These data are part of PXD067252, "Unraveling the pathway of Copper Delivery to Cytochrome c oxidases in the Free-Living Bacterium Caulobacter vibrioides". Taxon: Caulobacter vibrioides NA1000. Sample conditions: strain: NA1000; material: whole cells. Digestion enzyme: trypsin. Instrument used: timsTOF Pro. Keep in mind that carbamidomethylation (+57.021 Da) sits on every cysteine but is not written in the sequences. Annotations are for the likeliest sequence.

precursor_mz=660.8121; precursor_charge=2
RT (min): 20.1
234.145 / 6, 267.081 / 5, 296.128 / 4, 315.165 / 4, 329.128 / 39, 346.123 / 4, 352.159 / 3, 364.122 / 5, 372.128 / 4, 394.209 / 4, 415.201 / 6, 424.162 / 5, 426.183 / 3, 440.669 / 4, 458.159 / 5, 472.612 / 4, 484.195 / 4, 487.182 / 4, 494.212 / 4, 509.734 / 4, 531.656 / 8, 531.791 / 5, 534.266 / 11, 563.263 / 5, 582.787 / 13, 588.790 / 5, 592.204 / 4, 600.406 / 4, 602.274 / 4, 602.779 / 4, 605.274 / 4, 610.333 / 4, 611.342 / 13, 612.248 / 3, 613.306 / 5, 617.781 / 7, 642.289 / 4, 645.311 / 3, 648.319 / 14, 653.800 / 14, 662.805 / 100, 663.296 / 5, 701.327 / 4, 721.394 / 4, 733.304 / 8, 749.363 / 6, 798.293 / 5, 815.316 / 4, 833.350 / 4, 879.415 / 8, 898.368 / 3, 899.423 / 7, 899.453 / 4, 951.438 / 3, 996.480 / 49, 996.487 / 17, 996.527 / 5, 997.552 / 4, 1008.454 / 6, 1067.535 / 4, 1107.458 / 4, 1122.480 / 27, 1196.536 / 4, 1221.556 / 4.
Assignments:
- y2, 234.145
- b4-NH3, 426.183
- y11-H2O++, 602.274
- y11-H2O++ M+1, 602.779
- y6, 648.319
- y7, 749.363
- y10, 1122.480
- y11, 1221.556
Call: VVDQ(deam)ETGEDLSK - 0.65
Observed mass: 1319.610 Da